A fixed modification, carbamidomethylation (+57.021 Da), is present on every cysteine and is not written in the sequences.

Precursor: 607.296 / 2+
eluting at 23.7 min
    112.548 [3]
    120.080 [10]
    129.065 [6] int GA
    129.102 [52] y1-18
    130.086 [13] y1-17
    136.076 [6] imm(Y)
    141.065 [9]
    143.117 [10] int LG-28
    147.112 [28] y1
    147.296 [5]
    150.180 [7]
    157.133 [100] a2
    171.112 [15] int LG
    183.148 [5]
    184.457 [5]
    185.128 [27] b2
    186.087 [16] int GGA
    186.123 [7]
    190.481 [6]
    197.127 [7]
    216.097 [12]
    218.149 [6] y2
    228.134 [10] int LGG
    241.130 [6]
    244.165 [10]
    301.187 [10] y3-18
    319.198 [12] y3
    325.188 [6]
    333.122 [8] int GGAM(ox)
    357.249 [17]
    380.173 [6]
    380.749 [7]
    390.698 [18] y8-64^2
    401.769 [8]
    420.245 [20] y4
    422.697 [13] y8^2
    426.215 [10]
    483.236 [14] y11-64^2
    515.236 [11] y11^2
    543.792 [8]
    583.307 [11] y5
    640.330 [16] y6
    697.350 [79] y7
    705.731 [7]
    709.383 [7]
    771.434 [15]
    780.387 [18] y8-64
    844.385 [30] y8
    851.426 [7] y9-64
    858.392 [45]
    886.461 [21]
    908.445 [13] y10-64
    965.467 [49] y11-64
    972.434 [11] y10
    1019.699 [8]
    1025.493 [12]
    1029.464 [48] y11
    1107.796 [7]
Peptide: ALGGAM(ox)GGYTTAK
Certainty: high
Lower-ranked matches: none
Share of listed intensity explained: 71%
Bonds covered: 10 of 12
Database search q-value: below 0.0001
Source protein: 2-amino-3-ketobutyrate coenzyme A ligase (kbl, A5FM40)
Taxon: Flavobacterium johnsoniae
Neutral mass: 1212.577 Da
Residues whose order the peaks leave open: A1-L2, G4-A5

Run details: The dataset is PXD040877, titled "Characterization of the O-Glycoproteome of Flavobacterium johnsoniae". The biological material was derived from Flavobacterium johnsoniae UW101. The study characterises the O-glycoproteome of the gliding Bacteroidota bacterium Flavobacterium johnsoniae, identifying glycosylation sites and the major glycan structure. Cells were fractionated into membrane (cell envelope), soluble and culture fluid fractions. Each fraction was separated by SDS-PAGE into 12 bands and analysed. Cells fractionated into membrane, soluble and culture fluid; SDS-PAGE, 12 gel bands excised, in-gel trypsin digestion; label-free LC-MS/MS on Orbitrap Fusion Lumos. The sample: strain: UW101; extract: SDS-PAGE gel bands, trypsin digest. Digestion: trypsin. Instrument = Orbitrap Fusion Lumos.